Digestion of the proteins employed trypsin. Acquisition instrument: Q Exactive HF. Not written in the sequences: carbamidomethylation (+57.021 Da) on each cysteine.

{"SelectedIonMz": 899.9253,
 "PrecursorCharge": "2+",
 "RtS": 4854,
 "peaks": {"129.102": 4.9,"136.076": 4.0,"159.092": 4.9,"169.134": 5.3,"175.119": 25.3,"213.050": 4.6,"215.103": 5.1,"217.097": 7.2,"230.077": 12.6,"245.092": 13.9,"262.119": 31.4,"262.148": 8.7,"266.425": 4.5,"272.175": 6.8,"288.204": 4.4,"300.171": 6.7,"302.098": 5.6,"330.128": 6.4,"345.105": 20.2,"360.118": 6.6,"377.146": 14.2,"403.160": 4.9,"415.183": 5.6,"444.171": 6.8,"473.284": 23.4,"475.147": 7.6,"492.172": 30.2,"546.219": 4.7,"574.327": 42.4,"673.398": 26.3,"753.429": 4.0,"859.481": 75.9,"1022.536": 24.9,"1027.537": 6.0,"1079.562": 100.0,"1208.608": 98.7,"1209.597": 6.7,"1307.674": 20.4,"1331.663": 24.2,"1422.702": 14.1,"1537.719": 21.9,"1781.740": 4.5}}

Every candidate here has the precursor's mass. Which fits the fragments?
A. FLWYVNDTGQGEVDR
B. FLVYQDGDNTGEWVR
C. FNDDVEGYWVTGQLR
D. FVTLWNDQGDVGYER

Select C (FNDDVEGYWVTGQLR). Totals of matched b and y ions: 1 for A, 1 for B, 15 for C and 1 for D.

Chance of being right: 0.99
Interpreted peaks:
- imm Y, 136.076
- imm W, 159.092
- y1+, 175.119
- int DV, 215.103
- int ND, 230.077
- b2-NH3+, 245.092
- b2+, 262.119
- y2+, 288.204
- int DDV, 330.128
- int NDD, 345.105
- b3-NH3+, 360.118
- b3+, 377.146
- int NDDV, 444.171
- y4+, 473.284
- b4-NH3+, 475.147
- b4+, 492.172
- y5+, 574.327
- y6+, 673.398
- y7+, 859.481
- y8+, 1022.536
- y9+, 1079.562
- y10+, 1208.608
- y11+, 1307.674
- y12+, 1422.702
- y13+, 1537.719